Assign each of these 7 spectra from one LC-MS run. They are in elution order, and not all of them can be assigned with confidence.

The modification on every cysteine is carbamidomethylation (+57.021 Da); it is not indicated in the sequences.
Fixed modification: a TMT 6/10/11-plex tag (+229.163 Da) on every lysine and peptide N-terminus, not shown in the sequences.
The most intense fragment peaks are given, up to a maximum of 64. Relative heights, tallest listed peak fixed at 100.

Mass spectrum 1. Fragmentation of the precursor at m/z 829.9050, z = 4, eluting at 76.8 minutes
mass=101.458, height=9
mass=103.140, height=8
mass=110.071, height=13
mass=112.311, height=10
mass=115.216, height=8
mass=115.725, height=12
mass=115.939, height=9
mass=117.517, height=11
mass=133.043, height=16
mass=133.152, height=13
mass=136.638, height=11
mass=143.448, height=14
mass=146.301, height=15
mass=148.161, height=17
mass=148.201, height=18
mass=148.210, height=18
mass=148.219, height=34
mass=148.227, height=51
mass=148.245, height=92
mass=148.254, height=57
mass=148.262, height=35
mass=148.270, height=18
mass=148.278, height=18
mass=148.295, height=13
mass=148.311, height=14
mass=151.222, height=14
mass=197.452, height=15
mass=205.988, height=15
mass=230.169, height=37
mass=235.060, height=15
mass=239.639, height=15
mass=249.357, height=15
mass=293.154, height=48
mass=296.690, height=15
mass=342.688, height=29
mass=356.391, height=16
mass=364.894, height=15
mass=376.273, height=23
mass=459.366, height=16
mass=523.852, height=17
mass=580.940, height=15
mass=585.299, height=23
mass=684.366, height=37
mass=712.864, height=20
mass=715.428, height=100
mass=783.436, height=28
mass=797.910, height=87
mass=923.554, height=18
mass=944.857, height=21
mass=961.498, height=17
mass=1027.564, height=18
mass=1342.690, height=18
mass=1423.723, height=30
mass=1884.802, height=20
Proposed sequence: HAM(+15.99)VVCQNTDDTYIPLNHMDPNQK with an M+1 precursor
Reliability: very likely, 85%
Close rivals: something unlisted, long shot, 15%
Protein: 2-oxoadipate dehydrogenase complex component E1 (DHTKD1, A0ABI7Y358); Organism: Felis catus; Precursor neutral mass: 3315.591 Da (M+1 peak)
Peak assignments:
376.273: y1
715.428: y4
961.498: y6
585.299: b3
293.154: b3^2
684.366: b4
342.688: b4^2
783.436: b5
110.071: H immonium
133.043: C(cam) immonium
230.169: intact tag

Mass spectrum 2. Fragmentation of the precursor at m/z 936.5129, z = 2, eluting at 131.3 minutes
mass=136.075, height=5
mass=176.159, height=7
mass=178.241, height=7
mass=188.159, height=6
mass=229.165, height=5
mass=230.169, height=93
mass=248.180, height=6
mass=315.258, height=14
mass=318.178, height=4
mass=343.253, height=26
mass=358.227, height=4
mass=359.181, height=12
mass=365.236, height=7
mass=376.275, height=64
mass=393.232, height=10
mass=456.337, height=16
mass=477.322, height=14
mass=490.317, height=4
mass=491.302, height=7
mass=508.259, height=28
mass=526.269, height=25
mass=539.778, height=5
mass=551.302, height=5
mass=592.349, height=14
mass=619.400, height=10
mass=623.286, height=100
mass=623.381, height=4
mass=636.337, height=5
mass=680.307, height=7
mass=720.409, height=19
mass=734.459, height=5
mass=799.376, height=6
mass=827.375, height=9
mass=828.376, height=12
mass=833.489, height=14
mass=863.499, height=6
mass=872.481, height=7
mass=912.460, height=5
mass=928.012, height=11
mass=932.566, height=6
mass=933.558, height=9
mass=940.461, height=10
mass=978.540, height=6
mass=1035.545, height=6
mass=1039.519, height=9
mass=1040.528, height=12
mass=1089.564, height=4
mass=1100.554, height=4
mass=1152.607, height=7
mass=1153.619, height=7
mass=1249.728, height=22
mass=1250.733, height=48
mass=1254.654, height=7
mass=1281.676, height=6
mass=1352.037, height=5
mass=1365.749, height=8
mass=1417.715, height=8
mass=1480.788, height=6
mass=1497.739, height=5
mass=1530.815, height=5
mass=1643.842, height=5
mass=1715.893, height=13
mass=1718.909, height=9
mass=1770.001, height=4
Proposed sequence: YDN(+0.98)GFIVIQTDK
Reliability: near certain, 99%
Precursor mass error: +1.6 ppm; Protein: Anaphylatoxin-like domain-containing protein (A0ABI7X0R5); Organism: Felis catus; Precursor neutral mass: 1871.011 Da
Peak assignments:
376.275: y1
491.302: y2
592.349: y3
720.409: y4
833.489: y5
932.566: y6
1249.728: y9
393.232: b1
508.259: b2
623.286: b3
680.307: b4
827.375: b5
940.461: b6
1039.519: b7
1152.607: b8
365.236: a1
799.376: a5
912.460: a6
318.178: internal GFI
136.075: Y immonium
230.169: intact tag
1153.619: b8 isotope

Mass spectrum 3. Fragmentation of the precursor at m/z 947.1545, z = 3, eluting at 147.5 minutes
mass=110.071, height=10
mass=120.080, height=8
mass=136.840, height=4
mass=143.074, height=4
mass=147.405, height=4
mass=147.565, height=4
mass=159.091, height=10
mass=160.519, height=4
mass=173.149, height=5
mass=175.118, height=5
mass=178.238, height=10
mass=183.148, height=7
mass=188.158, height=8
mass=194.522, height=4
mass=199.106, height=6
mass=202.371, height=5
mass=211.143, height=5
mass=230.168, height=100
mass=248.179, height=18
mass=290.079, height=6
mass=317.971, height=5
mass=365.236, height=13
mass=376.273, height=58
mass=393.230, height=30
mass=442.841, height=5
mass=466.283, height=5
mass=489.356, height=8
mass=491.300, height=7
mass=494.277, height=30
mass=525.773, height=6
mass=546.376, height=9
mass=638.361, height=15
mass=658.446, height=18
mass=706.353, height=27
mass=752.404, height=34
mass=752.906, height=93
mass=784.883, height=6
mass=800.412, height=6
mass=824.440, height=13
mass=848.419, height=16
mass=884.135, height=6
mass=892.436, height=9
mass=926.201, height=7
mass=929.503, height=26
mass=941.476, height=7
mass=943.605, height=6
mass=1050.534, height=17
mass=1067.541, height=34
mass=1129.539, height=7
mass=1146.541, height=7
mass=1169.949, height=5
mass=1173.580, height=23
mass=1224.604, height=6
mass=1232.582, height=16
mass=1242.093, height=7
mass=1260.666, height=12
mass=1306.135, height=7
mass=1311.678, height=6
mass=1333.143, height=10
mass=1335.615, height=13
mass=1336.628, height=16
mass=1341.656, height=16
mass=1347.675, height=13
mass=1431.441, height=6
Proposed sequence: YTPDWQSLDSRPLPEWFDK with an M+1 precursor
Reliability: very likely, 90%
Close rivals: YTPDWQ(+0.98)SLDSRPLPEWFDK, long shot, 10%
The 1 Da shift has two readings: isotope or deamidation.
Protein: Alpha-L-fucosidase (FUCA1, A0ABI8ANH3); Organism: Felis catus; Precursor neutral mass: 2838.442 Da (M+1 peak)
Peak assignments (first sequence):
376.273: y1
491.300: y2
638.361: y3
824.440: y4
1050.534: y6
525.773: y6^2
1260.666: y8
752.404: y10^2
393.230: b1
494.277: b2
706.353: b4
892.436: b5
1335.615: b9
365.236: a1
466.283: a2
120.080: F immonium
159.091: W immonium
230.168: intact tag
752.906: y10^2 isotope
1336.628: b9 isotope

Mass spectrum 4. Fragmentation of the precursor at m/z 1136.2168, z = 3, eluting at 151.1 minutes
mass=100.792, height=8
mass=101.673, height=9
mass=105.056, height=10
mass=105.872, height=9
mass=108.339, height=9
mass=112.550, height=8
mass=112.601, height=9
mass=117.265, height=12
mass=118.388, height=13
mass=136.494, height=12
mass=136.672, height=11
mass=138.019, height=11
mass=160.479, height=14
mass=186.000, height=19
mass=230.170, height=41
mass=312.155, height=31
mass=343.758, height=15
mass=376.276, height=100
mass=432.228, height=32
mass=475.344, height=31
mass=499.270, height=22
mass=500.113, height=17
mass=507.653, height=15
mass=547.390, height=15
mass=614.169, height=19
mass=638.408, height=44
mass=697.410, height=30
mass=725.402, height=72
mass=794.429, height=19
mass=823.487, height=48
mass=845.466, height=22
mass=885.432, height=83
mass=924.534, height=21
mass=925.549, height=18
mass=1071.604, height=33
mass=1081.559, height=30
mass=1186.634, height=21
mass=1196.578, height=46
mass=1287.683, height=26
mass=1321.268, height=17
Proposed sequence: DSPPVCPVDASGCFTAEVTDFTGQYVK with an M+1 precursor
Reliability: near certain, 99%
Protein: isoleucine--tRNA ligase (IARS1, A0ABI7X2A0); Organism: Felis catus; Precursor neutral mass: 3405.629 Da (M+1 peak)
Peak assignments:
376.276: y1
475.344: y2
638.408: y3
823.487: y5
924.534: y6
1071.604: y7
1186.634: y8
1287.683: y9
432.228: b2
725.402: b5
885.432: b6
1081.559: b8
1196.578: b9
697.410: a5
312.155: internal PVD
230.170: intact tag

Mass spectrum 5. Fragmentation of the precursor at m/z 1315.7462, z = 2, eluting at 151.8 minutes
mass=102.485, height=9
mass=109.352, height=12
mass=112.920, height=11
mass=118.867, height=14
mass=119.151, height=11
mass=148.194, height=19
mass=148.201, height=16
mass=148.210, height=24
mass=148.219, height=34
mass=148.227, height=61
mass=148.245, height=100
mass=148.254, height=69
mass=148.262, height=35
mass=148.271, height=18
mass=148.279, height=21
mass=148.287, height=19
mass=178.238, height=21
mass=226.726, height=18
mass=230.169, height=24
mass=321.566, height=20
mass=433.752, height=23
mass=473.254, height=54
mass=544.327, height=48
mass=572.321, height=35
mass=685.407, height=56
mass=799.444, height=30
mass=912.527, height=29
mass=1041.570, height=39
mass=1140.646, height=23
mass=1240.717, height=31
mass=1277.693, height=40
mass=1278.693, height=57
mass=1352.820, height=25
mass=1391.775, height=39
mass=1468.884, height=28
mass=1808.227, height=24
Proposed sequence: ENVLNLEVVLPGGELLHTAGLGR with an M+1 precursor
Reliability: very likely, 90%
Protein: D-lactate dehydrogenase (cytochrome) (LDHD, A0ABI7W2B1); Organism: Felis catus; Precursor neutral mass: 2629.478 Da (M+1 peak)
Peak assignments:
1277.693: y13
473.254: b2
572.321: b3
685.407: b4
799.444: b5
912.527: b6
1041.570: b7
1140.646: b8
1352.820: b10
544.327: a3
230.169: intact tag
1278.693: y13 isotope

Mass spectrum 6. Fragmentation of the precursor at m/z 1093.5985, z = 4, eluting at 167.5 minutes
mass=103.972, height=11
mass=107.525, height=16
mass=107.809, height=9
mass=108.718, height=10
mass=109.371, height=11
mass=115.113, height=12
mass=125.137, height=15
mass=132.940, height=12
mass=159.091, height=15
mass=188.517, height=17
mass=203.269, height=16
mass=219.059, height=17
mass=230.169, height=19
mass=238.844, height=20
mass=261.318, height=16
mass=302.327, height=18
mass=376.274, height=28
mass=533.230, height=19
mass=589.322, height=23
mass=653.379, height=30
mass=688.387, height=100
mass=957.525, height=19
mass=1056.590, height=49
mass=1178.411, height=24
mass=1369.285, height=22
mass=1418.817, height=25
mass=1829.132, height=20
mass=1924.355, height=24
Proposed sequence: DMLVPTAVWSGGQDLLADVNDVSILLPQITNLVYNK with an M+1 precursor
Reliability: toss-up, 60%
Close rivals: something unlisted, toss-up, 40%
Precursor neutral mass: 4370.365 Da (M+1 peak)
Peak assignments:
376.274: y1
653.379: y3
1418.817: y10
589.322: b3
688.387: b4
957.525: b7
1056.590: b8
159.091: W immonium
230.169: intact tag

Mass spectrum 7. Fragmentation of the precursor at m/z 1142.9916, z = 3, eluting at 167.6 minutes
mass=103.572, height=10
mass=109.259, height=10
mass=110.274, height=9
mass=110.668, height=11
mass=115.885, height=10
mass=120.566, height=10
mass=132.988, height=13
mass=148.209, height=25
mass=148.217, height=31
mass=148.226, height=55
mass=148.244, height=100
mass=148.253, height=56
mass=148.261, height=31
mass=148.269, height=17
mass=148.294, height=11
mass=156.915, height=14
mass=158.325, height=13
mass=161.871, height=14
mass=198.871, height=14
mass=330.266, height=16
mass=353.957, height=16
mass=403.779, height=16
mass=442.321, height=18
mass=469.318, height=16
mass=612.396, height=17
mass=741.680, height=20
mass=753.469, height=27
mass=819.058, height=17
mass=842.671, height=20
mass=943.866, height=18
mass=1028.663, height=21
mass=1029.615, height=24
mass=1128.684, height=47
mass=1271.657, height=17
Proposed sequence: IVPVDIYVPGCPPTAEALLYGILQLQK with an M+1 precursor
Reliability: toss-up, 60%
Close rivals: something unlisted, toss-up, 40%
Precursor neutral mass: 3425.953 Da (M+1 peak)
Peak assignments:
1028.663: y7
442.321: b2
753.469: b5
1029.615: b7
1128.684: b8

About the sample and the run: The sample comes from Felis catus. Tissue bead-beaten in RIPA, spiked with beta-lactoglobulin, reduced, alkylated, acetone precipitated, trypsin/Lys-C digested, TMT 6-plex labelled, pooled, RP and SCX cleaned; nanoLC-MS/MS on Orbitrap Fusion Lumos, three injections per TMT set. Conditions of this sample: material: kidney cortex. Cleaved with trypsin. The instrument was Orbitrap Fusion Lumos.